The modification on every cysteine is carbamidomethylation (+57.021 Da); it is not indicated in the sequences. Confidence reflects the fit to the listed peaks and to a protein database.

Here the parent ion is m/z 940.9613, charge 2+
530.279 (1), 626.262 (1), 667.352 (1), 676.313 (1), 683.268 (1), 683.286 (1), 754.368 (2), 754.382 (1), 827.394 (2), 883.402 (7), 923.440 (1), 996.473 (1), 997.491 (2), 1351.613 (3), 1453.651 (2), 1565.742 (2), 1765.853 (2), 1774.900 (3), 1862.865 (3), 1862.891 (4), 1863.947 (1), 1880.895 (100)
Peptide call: DLSLTHSMISLGSCTMK
Probability: 99%
Competing matches: none in contention
Modifications: only the fixed ones
Formula: C77H133N21O27S3
Precursor neutral mass: 1879.908 Da
Order not shown by the fragments: L2-S3, L4-T5, S10-L11, S13-K17
Fragment assignments: 626.262 y5, 683.286 y6, 883.402 y8, 996.473 y9, 1351.613 y12, 676.313 y12²⁺, 1565.742 y14, 1765.853 y16, 530.279 b5, 667.352 b6, 754.368 b7, 1880.895 precursor

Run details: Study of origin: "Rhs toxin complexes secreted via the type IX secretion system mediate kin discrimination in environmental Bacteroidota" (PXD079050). The sample was prepared from Chryseobacterium nematophagum. Sample details: material: culture supernatant (secreted proteins); time: overnight culture; extract: TCA precipitation. The proteins underwent trypsin digestion. Note that the instrument was timsTOF HT.